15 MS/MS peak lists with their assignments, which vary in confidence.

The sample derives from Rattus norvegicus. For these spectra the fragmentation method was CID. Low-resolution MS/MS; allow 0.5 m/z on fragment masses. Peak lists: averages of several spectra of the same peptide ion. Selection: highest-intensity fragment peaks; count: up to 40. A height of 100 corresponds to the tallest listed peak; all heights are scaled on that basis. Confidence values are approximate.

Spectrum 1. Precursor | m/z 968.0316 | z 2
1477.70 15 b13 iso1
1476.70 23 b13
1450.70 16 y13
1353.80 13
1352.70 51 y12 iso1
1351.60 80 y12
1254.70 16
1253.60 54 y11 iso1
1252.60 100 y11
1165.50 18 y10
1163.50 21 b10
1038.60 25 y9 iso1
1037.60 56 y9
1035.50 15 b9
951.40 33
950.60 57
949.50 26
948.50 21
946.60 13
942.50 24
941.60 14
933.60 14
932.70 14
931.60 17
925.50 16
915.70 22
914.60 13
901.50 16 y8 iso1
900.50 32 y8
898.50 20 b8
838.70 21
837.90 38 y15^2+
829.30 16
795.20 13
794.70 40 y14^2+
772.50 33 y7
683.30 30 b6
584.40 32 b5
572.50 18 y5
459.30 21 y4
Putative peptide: FLSHVVSQHQSLLGNIR
Posterior probability: 99%
Close rivals: nothing close
Protein's organism: Rattus norvegicus

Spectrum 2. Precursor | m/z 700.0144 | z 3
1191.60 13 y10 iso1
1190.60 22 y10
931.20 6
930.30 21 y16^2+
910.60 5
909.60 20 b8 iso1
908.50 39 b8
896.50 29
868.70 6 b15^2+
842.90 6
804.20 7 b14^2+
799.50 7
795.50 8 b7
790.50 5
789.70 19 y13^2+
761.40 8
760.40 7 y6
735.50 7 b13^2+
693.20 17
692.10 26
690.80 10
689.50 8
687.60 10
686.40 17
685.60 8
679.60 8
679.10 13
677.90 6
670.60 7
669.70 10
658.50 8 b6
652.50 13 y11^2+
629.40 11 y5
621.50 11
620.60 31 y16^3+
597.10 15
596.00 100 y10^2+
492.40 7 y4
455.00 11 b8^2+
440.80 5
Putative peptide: E[Glu->pyro-Glu]KPAIHHIPGFEMHETSR
Posterior probability: 99%
Close rivals: nothing close

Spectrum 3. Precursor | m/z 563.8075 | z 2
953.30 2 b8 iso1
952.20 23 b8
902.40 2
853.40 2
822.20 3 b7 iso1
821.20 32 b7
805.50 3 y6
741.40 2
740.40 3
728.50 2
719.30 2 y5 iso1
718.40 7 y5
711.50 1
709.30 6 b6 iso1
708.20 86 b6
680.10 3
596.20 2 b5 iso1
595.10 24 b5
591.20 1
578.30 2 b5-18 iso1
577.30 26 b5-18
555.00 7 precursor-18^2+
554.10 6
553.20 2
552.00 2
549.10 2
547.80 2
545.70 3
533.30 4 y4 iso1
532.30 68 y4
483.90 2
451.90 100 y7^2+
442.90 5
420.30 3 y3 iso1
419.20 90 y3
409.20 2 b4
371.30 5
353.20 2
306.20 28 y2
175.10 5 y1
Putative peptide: E[Glu->pyro-Glu]LPSWILMR
Posterior probability: 99%
Close rivals: nothing close
Protein's organism: Rattus norvegicus

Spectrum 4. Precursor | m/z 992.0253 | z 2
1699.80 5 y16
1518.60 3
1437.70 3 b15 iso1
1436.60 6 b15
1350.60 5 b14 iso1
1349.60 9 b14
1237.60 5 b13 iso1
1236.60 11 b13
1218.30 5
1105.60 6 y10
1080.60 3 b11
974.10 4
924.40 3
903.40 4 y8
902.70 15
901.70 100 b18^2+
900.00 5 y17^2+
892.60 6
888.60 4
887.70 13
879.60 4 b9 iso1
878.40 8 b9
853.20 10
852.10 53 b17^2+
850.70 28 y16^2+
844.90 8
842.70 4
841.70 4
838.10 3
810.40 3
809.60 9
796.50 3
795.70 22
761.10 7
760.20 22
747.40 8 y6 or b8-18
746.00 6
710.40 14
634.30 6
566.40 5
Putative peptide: ALVPAAELLDSGVISHEVY
Posterior probability: 99%
Close rivals: nothing close
Protein's organism: Rattus norvegicus

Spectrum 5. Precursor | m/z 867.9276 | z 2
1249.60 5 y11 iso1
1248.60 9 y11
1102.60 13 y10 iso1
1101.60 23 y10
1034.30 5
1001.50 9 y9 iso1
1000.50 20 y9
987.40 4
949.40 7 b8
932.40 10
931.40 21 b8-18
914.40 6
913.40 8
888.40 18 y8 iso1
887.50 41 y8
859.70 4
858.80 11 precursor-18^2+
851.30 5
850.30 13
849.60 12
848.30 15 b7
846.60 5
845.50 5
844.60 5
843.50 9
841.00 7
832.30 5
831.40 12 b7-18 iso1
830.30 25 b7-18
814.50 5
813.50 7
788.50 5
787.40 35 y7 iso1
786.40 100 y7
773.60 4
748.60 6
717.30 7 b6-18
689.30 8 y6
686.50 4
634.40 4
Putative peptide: C[Pyro-carbamidomethyl]KSQFTITPGSEQIR
Posterior probability: 90%
Close rivals: nothing close
Protein's organism: Rattus norvegicus

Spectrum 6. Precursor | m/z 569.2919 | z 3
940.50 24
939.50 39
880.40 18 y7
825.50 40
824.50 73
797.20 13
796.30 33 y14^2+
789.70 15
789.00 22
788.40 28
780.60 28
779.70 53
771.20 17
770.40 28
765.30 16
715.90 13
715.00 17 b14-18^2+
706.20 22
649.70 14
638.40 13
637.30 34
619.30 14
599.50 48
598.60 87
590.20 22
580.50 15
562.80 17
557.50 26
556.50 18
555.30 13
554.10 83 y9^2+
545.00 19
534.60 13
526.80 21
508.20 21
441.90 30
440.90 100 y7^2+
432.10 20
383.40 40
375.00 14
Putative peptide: GGGNQVSLLNIM[Oxidation]MDLK
Posterior probability: 55%
Close rivals: GGGNQVSLLNIMM[Oxidation]DLK, probability 30%
The fragments leave the site open.
Protein's organism: Rattus norvegicus

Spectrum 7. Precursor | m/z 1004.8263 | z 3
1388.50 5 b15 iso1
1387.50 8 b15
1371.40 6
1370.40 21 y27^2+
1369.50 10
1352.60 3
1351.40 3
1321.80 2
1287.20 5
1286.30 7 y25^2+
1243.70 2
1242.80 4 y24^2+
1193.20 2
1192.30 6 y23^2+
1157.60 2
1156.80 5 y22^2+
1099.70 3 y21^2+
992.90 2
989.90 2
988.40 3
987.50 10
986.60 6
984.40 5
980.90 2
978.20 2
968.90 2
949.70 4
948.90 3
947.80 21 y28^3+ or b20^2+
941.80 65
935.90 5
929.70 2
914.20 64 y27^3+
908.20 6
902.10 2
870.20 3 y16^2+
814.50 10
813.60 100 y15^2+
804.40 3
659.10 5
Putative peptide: ATTPASTANSDVSAIPPDTPSKEDNEGLVK
Posterior probability: 90%
Close rivals: nothing close

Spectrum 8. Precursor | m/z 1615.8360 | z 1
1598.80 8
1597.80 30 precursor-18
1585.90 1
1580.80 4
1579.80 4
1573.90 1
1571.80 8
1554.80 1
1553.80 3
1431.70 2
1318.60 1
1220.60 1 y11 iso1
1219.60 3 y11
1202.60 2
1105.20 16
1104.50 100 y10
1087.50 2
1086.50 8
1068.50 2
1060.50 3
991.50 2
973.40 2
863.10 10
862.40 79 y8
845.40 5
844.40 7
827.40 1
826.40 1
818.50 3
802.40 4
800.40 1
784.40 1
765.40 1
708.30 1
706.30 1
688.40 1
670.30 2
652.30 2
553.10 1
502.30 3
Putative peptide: AILVDLEPGTMDSVR
Posterior probability: 99%
Close rivals: nothing close

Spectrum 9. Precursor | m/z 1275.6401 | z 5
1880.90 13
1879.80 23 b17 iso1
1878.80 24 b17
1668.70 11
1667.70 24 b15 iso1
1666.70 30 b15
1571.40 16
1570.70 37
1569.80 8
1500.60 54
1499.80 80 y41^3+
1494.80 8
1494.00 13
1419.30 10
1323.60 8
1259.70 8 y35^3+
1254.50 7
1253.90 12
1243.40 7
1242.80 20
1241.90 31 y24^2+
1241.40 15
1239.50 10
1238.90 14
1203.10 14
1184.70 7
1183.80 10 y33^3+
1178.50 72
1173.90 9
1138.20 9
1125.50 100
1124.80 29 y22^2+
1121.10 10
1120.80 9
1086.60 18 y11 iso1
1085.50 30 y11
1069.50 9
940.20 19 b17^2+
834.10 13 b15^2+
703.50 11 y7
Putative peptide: ADIANLAEEFKDHLVPDPGC[Carbamidomethyl]QYDQVIEINLNELKPHINGPFTPDLAHPVADVGTVAEK
Posterior probability: 60%
Close rivals: nothing close

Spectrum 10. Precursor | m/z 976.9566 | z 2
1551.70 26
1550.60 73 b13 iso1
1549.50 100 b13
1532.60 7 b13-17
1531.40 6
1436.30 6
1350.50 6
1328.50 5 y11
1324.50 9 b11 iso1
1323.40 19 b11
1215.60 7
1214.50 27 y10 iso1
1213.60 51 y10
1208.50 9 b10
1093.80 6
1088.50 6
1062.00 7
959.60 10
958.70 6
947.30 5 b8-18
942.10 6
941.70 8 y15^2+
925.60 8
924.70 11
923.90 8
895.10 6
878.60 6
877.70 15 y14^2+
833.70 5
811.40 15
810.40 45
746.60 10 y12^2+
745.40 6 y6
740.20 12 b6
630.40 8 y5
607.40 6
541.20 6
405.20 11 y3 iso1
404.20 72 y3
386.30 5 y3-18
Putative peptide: AQFDYDPQKDDLIPC[Carbamidomethyl]K
Posterior probability: 99%
Close rivals: nothing close

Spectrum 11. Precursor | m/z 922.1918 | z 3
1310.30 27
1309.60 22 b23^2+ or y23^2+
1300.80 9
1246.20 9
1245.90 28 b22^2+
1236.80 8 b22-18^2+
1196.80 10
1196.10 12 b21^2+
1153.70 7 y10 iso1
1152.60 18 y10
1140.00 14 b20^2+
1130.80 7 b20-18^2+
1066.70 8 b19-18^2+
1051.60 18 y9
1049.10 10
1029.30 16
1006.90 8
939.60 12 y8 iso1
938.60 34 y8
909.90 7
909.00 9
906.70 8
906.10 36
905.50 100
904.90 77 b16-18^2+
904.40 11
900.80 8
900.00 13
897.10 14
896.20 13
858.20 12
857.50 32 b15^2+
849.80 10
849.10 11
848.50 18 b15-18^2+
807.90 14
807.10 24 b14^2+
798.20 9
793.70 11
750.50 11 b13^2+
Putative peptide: FRLQNPDLDSEALLTLPLLQLVQK
Posterior probability: 90%
Close rivals: nothing close
Protein's organism: Rattus norvegicus

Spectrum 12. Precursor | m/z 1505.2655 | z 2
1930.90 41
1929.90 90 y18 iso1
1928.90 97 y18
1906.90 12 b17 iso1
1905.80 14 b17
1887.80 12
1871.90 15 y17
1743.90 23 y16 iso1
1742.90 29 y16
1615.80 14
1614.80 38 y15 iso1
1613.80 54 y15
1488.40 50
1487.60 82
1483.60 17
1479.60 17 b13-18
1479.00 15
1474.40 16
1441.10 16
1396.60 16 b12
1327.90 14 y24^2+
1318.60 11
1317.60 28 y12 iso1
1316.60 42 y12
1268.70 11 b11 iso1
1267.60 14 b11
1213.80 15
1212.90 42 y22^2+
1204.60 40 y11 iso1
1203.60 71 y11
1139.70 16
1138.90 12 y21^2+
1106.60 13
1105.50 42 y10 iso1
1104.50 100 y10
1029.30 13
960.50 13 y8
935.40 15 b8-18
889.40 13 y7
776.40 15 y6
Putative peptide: ELLTEFGYKGEETPVIVGSALC[Carbamidomethyl]ALEQR
Posterior probability: 99%
Close rivals: nothing close
Protein's organism: Rattus norvegicus

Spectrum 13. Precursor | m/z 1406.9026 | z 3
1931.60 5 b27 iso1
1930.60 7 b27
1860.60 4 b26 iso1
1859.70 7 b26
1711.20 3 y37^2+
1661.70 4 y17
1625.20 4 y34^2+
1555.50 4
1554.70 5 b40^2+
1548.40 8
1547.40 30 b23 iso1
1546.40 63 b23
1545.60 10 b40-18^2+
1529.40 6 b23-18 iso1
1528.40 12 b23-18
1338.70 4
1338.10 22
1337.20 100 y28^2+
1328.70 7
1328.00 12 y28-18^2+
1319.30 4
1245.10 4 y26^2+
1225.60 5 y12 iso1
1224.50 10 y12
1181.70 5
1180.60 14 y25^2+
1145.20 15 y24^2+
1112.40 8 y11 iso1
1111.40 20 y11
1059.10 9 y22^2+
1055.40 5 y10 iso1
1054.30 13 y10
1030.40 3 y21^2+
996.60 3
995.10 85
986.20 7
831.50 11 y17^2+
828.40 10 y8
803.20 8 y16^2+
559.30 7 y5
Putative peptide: GGGGGGGGGGGGGGGGGGGDM[Oxidation]AEPSEAGDGAPDDGPPGELGPEGPDGPEEK
Posterior probability: 90%
Close rivals: nothing close

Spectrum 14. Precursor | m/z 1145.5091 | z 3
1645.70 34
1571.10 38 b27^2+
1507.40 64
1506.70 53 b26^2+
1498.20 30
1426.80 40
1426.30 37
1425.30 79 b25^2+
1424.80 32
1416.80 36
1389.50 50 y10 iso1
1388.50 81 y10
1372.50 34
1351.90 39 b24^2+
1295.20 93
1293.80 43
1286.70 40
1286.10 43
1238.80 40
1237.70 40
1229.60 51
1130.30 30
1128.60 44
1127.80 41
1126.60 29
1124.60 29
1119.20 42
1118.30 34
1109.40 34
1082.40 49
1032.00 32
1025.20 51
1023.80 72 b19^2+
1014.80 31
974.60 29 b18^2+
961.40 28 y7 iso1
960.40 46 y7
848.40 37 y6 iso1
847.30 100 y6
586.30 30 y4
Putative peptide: AHIMPAEFSSC[Carbamidomethyl]SLNSDEAVNQWLNFYEM[Oxidation]K
Posterior probability: 90%
Close rivals: nothing close
Protein's organism: Rattus norvegicus

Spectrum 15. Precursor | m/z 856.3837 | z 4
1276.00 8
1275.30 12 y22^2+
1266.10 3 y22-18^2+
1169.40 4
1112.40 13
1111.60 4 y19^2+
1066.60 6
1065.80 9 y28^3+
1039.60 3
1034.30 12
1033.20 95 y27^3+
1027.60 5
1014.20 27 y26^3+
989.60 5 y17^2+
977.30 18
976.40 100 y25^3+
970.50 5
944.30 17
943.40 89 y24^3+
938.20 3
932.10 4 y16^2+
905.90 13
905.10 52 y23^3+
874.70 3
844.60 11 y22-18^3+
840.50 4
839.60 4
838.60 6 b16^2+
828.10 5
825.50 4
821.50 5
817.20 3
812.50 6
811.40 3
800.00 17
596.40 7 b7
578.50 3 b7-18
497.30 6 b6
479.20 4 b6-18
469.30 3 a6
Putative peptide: GGLVGLVDYPDDDEDDDEDEDKEDTLPVSKK
Posterior probability: 90%
Close rivals: nothing close